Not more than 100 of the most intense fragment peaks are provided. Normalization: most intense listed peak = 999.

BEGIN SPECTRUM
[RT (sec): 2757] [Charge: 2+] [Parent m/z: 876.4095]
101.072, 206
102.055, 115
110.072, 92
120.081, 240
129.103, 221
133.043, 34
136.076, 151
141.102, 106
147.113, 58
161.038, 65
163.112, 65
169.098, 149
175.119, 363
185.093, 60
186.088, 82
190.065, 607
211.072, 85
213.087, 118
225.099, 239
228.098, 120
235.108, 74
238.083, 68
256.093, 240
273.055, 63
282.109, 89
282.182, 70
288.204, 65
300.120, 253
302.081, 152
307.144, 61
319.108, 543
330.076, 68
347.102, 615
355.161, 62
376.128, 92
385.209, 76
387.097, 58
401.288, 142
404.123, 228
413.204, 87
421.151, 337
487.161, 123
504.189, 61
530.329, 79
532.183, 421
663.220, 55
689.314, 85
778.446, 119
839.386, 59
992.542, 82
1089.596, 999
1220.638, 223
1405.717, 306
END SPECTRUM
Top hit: C[+57.0215]E[+57.0215]GQMPDVTFELLR
Estimated confidence: low
Lower-ranked matches: [+57.0215]-C[+57.0215]EGQMPDVTFELLR (very low)
The doubt is over which residue is modified.
Protein's organism: Equus caballus
Assigned peaks (top candidate): [(101.072, "imm(Q)"), (102.055, "imm(E)"), (120.081, "imm(F)"), (133.043, "a1"), (175.119, "y1"), (185.093, "internal-PD-CO"), (186.088, "internal-GQ"), (213.087, "internal-PD"), (288.204, "y2"), (319.108, "a2"), (347.102, "b2"), (376.128, "a3"), (401.288, "y3"), (404.123, "b3"), (413.204, "internal-PDVT"), (504.189, "a4"), (530.329, "y4"), (532.183, "b4"), (663.220, "b5"), (689.314, "internal-PDVTFE"), (778.446, "y6"), (992.542, "y8"), (1089.596, "y9"), (1220.638, "y10"), (1405.717, "y12")]

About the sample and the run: Species: Equus caballus. Sample conditions: material: synovial fluid; extract: native (no depletion). The peptides come from proteins digested with trypsin. Analysis was carried out on Q Exactive.